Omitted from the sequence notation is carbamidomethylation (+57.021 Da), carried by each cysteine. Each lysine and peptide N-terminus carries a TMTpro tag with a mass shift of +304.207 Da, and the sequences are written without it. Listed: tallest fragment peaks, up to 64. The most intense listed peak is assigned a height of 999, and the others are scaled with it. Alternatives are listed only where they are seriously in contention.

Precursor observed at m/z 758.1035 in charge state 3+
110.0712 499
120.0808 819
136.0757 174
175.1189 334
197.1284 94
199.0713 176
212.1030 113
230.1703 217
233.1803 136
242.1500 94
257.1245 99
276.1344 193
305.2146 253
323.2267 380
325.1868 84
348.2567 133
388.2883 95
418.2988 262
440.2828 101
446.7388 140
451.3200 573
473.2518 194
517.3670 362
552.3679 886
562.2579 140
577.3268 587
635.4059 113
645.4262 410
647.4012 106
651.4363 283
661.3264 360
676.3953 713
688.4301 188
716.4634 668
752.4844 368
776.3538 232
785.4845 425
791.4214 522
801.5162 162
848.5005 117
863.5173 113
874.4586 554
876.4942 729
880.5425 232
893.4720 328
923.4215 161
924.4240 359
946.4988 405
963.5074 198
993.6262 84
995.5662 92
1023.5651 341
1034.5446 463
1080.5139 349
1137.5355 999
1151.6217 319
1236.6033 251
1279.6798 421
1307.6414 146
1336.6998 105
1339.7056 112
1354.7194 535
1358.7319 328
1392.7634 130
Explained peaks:
  451.32 y1
  552.37 y2
  651.44 y3
  752.48 y4
  880.54 y5
  993.63 y6
  418.30 b1
  517.37 b2
  645.43 b3
  716.46 b4
  876.49 b5
  1023.57 b6
  1151.62 b7
  1279.68 b8
  1392.76 b9
  863.52 y5-NH3
  848.50 a5
  995.57 a6
  120.08 Imm-F
  305.21 tag ion
Candidate: LVQACFQQIQTVTK (near certain, 99%)
Modifications: only the fixed ones; Elemental formula: C89[13C]14H172N22[15N]4O28S; Theoretical neutral mass: 2271.2906 Da; Error: -0.9 ppm; Intensity explained: 38%; Precursor neutral mass: 2271.289 Da; Cleavage: one end was not made by the enzyme; Order not fixed by the main ion series: none

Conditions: Derived from Rattus norvegicus. Sample details: material: hippocampus; time: aged (70 weeks old at start); tmt mix: ethanol gavage and water gavage rats; fraction: 18. Digestion: trypsin. Acquisition instrument: Q Exactive HF.